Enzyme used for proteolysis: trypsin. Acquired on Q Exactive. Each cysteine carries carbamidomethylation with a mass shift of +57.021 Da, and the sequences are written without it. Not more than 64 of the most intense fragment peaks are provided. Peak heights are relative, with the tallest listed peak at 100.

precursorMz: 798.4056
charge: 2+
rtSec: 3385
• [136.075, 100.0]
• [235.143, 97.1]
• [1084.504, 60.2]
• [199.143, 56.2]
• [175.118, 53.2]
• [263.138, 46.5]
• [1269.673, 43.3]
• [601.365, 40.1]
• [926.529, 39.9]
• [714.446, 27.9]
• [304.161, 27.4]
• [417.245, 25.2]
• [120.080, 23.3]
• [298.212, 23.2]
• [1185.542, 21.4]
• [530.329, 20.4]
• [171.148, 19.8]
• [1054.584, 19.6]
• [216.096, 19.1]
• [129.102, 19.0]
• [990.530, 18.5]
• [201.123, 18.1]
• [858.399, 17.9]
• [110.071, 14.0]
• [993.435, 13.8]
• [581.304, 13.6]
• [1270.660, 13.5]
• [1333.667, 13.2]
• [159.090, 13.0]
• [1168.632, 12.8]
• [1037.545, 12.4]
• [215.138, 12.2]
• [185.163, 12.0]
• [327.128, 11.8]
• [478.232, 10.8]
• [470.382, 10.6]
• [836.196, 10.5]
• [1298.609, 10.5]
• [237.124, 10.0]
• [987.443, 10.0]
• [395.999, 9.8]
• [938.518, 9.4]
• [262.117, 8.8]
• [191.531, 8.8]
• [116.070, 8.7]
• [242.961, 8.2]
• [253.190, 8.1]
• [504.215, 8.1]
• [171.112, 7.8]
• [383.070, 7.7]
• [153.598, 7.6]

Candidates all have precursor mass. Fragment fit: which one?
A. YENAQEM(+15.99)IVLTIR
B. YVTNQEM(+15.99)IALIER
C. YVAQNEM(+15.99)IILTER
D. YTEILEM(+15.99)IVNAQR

The answer is B. Matching the b and y ions to the spectrum gives 1 for A, 10 for B, 4 for C and 1 for D.

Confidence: confident
Fragment assignments:
136.075  immonium Y
175.118  y1
201.123  internal VT
216.096  internal TN
235.143  a2
263.138  b2
298.212  internal IAL
304.161  y2
417.245  y3
478.232  b4
530.329  y4
601.365  y5
714.446  y6
926.529  y8-CH4SO
990.530  y8
1054.584  y9-CH4SO
1168.632  y10-CH4SO
1269.673  y11-CH4SO
1333.667  y11